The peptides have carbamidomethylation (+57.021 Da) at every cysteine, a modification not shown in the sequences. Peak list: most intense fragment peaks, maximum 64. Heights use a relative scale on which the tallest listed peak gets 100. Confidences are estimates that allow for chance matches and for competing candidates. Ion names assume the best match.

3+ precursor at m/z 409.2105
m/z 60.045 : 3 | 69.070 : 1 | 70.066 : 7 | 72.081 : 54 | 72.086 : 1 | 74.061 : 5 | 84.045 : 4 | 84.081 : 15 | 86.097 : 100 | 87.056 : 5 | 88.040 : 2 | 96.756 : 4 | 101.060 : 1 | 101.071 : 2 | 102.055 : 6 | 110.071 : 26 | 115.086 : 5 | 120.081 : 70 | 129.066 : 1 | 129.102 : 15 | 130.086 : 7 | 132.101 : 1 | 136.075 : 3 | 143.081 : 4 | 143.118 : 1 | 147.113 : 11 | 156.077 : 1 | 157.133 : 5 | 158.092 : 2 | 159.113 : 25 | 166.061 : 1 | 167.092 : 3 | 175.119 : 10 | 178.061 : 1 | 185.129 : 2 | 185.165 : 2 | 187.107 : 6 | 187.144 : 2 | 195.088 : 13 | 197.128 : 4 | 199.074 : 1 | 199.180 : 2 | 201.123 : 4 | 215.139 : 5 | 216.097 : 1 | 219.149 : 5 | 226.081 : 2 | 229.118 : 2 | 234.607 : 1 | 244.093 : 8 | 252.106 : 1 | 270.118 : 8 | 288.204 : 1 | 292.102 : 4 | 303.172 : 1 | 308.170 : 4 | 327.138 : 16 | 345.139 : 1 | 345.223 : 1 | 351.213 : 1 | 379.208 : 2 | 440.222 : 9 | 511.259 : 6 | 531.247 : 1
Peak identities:
y2: 270.118
y3: 327.138
y4: 440.222
y5: 511.259
b2: 187.107
y2-18: 252.106
a1: 60.045
a2: 159.113
AA-28 internal: 115.086
AA internal: 143.081
LA-28 internal: 157.133
GH-28 internal: 167.092
LA internal: 185.129
TL-28 internal: 187.144
GH internal: 195.088
TL-18 internal: 197.128
TL internal: 215.139
NE-28 internal: 216.097
NE-18 internal: 226.081
NE internal: 244.093
LGH internal: 308.170
NET internal: 345.139
ALGH internal: 379.208
imm. V: 72.081
imm. T: 74.061
imm. E-18: 84.045
imm. L/I: 86.097
imm. N: 87.056
imm. E: 102.055
imm. H: 110.071
Candidate peptides: {"SVNETLAALGHN": 0.98}
Modified residues: none
Monoisotopic mass: 1224.6099 Da
Backbone bonds with an ion: 5 of 11
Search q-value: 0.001
Source protein: Large ribosomal subunit protein uL13 (TRIADDRAFT_36021, B3RYA7)
Precursor neutral mass: 1224.610 Da
Order not fixed by the main ion series: S1-V2, N3-A7, H11-N12

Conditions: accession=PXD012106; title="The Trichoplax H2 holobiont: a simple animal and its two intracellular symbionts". The sample was taken from Trichoplax sp. H2. Experimental condition: material: whole animals. Digestion: trypsin. The fragmentation method was HCD, and the measurements were made on Q Exactive.